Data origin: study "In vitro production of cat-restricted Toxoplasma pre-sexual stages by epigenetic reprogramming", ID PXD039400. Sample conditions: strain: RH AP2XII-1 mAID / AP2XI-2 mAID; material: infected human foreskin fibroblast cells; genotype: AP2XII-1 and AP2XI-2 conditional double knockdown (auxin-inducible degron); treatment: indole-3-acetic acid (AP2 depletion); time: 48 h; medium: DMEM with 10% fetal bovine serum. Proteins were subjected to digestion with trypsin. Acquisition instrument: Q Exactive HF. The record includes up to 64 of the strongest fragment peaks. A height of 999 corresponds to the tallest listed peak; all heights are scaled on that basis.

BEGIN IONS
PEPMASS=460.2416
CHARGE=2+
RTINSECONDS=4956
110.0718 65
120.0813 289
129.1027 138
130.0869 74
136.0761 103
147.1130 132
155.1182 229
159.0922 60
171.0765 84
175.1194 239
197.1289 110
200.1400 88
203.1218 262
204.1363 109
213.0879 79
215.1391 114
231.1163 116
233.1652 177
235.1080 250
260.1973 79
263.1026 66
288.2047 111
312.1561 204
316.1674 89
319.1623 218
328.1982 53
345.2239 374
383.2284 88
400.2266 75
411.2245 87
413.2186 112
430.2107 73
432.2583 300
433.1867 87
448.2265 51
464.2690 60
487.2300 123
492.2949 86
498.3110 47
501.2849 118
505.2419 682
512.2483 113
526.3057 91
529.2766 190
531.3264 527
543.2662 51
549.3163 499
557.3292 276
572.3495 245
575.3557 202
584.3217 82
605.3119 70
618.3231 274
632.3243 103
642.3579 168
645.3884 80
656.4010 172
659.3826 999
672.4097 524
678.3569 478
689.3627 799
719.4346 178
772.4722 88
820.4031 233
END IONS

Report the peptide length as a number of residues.
Residue count: 8.

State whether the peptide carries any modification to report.
The answer is no.

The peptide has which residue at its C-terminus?
Lysine, K.

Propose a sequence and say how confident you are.
VMAIWDGK, confident, 99%

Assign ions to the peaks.
129.1027 = y1-18 | 130.0869 = y1-17 | 147.1130 = y1 | 159.0922 = imm W | 203.1218 = a2 | 204.1363 = y2 | 231.1163 = b2 | 316.1674 = internal-MAI | 319.1623 = y3 | 487.2300 = y4-18 | 505.2419 = y4 | 618.3231 = y5 | 689.3627 = y6 | 820.4031 = y7
Likely co-fragmented peptide: FLQVSGLR [z=2] - 175.1194 = y1 | 288.2047 = y2 | 345.2239 = y3 | 432.2583 = y4 | 531.3264 = y5 | 659.3826 = y6 | 772.4722 = y7